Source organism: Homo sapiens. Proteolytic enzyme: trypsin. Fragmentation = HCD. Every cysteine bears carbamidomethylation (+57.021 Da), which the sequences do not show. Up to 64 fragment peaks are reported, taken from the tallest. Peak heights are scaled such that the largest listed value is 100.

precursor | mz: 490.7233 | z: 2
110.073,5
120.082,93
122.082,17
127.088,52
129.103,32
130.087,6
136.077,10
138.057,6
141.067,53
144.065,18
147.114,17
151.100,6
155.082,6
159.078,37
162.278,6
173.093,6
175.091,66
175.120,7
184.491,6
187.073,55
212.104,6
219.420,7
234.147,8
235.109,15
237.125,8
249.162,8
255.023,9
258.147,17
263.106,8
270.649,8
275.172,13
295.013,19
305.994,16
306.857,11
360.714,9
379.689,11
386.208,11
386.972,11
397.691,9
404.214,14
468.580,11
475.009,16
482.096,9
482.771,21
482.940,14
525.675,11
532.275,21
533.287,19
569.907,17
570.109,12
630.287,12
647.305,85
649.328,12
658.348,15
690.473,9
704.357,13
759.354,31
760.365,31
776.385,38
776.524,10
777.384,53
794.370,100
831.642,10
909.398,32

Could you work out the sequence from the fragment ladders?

Since the precursor at m/z 490.7233 has charge 2+, its neutral mass is 979.432 Da.

y ions read from the C-terminal end; the starting point is water plus a proton (19.018):
y1 147.114: +128.096 = K
y2 275.172: +128.058 = Q
y3 404.214: +129.042 = E
y4 532.275: +128.061 = Q
y5 647.305: +115.030 = D
y6 794.370: +147.065 = F
y7 909.398: +115.028 = D
The whole peptide (MH+) lies 71.04 above the last y ion, matching A

matched_peptide = ADFDQEQK; calculated_mass = 979.425 Da.

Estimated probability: 99%
Assigned peaks: 120.08 (immonium F), 129.10 (y1-H2O), 130.09 (y1-NH3), 147.11 (y1), 159.08 (a2), 187.07 (b2), 258.15 (y2-NH3), 275.17 (y2), 386.21 (y3-H2O), 397.69 (y6 2+), 404.21 (y3), 532.28 (y4), 647.31 (y5), 794.37 (y6), 909.40 (y7)